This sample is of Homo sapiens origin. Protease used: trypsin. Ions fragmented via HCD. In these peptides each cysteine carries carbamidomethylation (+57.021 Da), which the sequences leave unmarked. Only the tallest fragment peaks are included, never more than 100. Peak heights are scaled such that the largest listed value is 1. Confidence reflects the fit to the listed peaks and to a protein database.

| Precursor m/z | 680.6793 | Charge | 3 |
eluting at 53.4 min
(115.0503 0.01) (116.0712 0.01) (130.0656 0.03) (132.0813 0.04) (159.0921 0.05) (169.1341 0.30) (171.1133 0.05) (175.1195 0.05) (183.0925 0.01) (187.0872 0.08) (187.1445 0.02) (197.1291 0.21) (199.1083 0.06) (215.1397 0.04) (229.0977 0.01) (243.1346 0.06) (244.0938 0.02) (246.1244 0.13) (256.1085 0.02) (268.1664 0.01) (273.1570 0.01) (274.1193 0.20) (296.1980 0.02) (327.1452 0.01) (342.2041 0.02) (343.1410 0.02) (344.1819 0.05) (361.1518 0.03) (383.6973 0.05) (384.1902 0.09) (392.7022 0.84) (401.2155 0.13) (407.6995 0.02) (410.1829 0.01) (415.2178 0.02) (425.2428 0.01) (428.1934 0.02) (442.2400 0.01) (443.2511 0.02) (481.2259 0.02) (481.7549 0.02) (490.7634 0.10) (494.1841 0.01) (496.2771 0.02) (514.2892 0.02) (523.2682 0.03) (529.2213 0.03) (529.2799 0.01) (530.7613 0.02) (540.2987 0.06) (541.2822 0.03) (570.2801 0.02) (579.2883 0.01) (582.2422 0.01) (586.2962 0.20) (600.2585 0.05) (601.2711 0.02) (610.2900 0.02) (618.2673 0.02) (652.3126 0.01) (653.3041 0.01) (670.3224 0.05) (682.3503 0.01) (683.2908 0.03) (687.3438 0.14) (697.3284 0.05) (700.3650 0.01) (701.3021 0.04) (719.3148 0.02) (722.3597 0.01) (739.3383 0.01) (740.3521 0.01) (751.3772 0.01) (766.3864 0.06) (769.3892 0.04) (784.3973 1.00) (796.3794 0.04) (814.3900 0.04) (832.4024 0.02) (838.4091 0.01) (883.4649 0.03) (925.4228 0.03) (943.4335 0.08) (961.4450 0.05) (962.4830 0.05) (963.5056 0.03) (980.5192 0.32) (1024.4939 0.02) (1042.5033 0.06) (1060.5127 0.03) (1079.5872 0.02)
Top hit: SWSWATLEVPVPTGQPER
P(correct): 0.99
Modifications: none
Calculated monoisotopic mass: 2039.0112 Da
Mass error: +2.4 ppm
Cleavages seen: 14 of 17
Protein: Phosphatidate phosphatase LPIN3 (LPIN3, Q9BQK8)
Observed mass: 2039.016 Da
Stretches of unproven order: S1-W2, W4-A5, P16-E17
Assignments: 784.40 y7, 392.70 y7^2, 980.52 y9, 169.13 int(VP-CO), 197.13 int(VP), 586.30 y5, 274.12 b2, 687.34 y6, 401.22 y3, 246.12 a2, 490.76 y9^2, 384.19 y3-NH3, 943.43 b8-H2O, 199.11 int(PT), 766.39 y7-H2O, 540.30 y10^2, 1042.50 b9-H2O, 243.13 int(LE), 670.32 y6-NH3, 961.45 b8, 171.11 int(PT-CO), 159.09 imm W, 175.12 y1, 344.18 int(TLE), 383.70 y7-H2O^2, 600.26 b5-H2O, 215.14 int(TL), 814.39 b7-H2O, 701.30 b6-H2O, 883.46 y8, 1060.51 b9, 361.15 b3, 529.22 b4-H2O, 187.14 int(TL-CO), 443.25 int(TLEV), 296.20 int(VPV), 343.14 b3-H2O, 342.20 int(LEV), 618.27 b5, 256.11 b2-H2O, 415.22 int(ATLE), 719.31 b6, 481.75 y9-H2O^2, 1079.59 y10, 832.40 b7, 442.24 y8^2, 425.24 int(EVPV), 529.28 y4